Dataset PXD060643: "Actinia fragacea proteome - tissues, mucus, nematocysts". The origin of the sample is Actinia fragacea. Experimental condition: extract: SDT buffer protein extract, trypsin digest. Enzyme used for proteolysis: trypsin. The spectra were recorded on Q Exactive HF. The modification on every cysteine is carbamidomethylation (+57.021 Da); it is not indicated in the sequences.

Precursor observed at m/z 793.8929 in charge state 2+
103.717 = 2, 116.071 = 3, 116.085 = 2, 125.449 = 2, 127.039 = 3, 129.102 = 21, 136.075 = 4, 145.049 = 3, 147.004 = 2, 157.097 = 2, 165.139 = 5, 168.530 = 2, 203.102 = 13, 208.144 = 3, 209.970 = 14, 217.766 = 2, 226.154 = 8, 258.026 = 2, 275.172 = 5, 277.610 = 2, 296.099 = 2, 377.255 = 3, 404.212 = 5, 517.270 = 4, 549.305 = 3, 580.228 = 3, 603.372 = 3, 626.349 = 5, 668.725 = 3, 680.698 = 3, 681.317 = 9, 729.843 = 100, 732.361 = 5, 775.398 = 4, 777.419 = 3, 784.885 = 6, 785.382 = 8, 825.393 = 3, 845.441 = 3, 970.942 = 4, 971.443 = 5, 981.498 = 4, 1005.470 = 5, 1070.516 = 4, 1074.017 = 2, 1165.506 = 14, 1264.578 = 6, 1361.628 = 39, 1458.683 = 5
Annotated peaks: y5 (517.270), y7 +TN (732.361), y8 +L (845.441), y9 +C (1005.470), y10 +C (1165.506), y11 +V (1264.578), y12 +P (1361.628), y12++ (681.317), y13 +P (1458.683), y13++ (729.843), b2 +KP (226.154), b9 (1070.516), b2-H2O (208.144), precursor-H2O++ (784.885), precursor-NH3++ (785.382)
Proposed peptide: KPPVCCLTNPSTGR
Confidence: 99%
Theoretical neutral mass: 1585.7705 Da | Precursor error: +0.5 ppm | Intensity explained: 60% | Cleavages seen: 8 of 13 | Protein: Uncharacterized protein LOC116293621 (LOC116293621, A0A6P8HKN2) | Precursor neutral mass: 1585.771 Da